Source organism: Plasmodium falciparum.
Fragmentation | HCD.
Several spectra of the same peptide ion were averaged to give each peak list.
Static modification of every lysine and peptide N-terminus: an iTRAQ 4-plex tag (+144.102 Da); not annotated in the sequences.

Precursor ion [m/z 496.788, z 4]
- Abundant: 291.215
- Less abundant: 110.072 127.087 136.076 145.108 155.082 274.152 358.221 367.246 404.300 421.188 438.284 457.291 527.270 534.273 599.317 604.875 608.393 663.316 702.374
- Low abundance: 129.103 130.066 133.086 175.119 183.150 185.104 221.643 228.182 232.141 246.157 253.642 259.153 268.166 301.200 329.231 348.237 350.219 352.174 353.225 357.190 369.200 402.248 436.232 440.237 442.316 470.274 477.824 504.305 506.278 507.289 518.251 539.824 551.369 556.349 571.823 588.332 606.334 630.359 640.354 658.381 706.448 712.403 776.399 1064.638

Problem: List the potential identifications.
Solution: EM[+15.9949]IELPLRHPGLFK
Estimated probability: 99%

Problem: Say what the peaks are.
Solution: imm H = 110.072, internal-PG-CO = 127.087, cleaved tag = 145.108, internal-PG = 155.082, a(1) = 246.157, internal-PGL = 268.166, b(1) = 274.152, y(1) = 291.215, y(5)(2+) = 353.225, b(2)-CH4SO = 357.190, internal-PLR = 367.246, b(2) = 421.188, y(2) = 438.284, b(3)-CH4SO = 470.274, internal-PLRH = 504.305, a(3) = 506.278, b(3) = 534.273, y(3) = 551.369, y(8)(2+) = 556.349, b(8)(2+) = 571.823, b(4)-CH4SO = 599.317, y(9)(2+) = 604.875, y(4) = 608.393, b(9)(2+) = 640.354, internal-PLRHPG = 658.381, b(4) = 663.316, b(5)-CH4SO = 712.403, b(5) = 776.399

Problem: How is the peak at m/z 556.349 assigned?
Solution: m/z 556.349 is labelled y(8)(2+), which refers to the last 8 residues (LRHPGLFK), charge 2+.

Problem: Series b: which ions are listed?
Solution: b1, b2, b3, b4, b5, b8 and b9.